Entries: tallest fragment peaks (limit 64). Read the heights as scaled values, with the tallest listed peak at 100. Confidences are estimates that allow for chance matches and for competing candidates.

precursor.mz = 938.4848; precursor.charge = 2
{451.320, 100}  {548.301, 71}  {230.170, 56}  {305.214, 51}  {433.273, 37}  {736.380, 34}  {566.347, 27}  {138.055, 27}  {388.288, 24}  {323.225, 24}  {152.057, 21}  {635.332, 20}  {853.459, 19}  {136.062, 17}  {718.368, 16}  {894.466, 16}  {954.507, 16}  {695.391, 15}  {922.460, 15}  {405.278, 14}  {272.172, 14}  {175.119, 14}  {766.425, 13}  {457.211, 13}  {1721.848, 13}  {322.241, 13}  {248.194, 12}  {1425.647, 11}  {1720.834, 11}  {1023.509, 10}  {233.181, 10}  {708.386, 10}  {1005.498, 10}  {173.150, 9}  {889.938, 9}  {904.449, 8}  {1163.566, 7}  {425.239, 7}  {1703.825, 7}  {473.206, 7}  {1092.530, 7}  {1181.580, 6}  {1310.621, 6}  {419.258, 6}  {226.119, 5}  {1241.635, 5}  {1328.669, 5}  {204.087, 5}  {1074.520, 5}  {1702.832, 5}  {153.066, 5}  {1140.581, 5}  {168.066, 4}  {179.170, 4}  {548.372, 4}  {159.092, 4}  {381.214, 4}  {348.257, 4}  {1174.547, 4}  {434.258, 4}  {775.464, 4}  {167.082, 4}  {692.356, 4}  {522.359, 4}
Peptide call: (+304.21)-QDSTWTSAEDK(+304.21)
Confidence in the match: confident, 99%
Modifications: a TMTpro tag on the N-terminus and a TMTpro tag on K11
Chemical formula: C68[13C]14H128N16[15N]4O29
Monoisotopic mass: 1874.9507 Da
Precursor error: +2.3 ppm
Backbone bonds with an ion: 10 of 10
Protein: Complement component receptor 1-like protein (Cr1l, Q64735)
Protein's organism: Mus musculus
Measured neutral mass: 1874.955 Da
Fragment matches: 159.092: imm W, 305.214: cleaved tag, 405.278: a1, 433.273: b1, 451.320: y1, 548.301: b2, 566.347: y2, 635.332: b3, 695.391: y3, 708.386: a4, 718.368: b4-H2O, 736.380: b4, 766.425: y4, 853.459: y5, 894.466: a5, 904.449: b5-H2O, 922.460: b5, 954.507: y6, 1005.498: b6-H2O, 1023.509: b6, 1092.530: b7-H2O, 1140.581: y7, 1163.566: b8-H2O, 1181.580: b8, 1241.635: y8, 1310.621: b9, 1328.669: y9, 1425.647: b10

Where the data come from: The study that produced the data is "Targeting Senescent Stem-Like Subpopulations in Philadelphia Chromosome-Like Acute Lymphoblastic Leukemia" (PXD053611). Species: Mus musculus. Experimental condition: run type: fraction series; material: leukemia cells from xenograft; health: CRLF2-rearranged Ph-like B-cell acute lymphoblastic leukemia; treatment: ruxolitinib in vivo; extract: TiO2 phosphopeptide enrichment; mixed channels: ruxolitinib 0, 3, 7, 28, 56 days in two xenograft models; fraction: 17. The proteins underwent trypsin digestion. Fragment spectra were generated by HCD and measured on Q Exactive HF.